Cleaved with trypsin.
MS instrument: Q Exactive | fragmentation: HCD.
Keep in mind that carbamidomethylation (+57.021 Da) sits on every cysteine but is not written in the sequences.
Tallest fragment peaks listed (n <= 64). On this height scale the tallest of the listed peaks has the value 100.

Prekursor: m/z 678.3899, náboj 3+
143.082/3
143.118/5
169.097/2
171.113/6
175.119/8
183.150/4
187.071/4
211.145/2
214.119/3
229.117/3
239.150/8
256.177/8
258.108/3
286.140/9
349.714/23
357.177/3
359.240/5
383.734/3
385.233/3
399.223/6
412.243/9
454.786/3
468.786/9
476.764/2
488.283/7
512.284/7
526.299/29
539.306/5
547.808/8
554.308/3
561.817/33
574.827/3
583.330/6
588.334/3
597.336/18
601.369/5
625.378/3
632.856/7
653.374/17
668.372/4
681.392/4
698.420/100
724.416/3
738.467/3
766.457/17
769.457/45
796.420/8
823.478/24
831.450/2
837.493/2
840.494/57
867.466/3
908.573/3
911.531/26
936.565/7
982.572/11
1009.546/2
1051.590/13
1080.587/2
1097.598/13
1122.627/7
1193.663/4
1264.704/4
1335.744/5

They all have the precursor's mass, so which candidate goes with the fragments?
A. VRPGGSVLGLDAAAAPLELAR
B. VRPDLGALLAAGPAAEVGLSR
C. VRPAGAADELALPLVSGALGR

Selected: A, VRPGGSVLGLDAAAAPLELAR. Series b and y, matched ions: 31 for A, 2 for B and 2 for C.

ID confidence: 99%
Matched peaks:
mz,ion
175.119,y1
359.240,y3
488.283,y4
601.369,y5
698.420,y6
349.714,y6++
769.457,y7
385.233,y7++
840.494,y8
911.531,y9
982.572,y10
1097.598,y11
256.177,b2
554.308,b6
653.374,b7
766.457,b8
383.734,b8++
823.478,b9
412.243,b9++
936.565,b10
468.786,b10++
1051.590,b11
526.299,b11++
1122.627,b12
561.817,b12++
1193.663,b13
597.336,b13++
1264.704,b14
632.856,b14++
1335.744,b15
668.372,b15++
681.392,y6-NH3
239.150,b2-NH3
588.334,b13-H2O++
625.378,a7
738.467,a8
908.573,a10
143.082,int AA
143.118,int LG-CO
169.097,int AP
171.113,int LG
183.150,int PL-CO
187.071,int DA
211.145,int PL
214.119,int AAA
229.117,int LD
258.108,int DAA
286.140,int GLD
357.177,int GLDA
399.223,int LGLD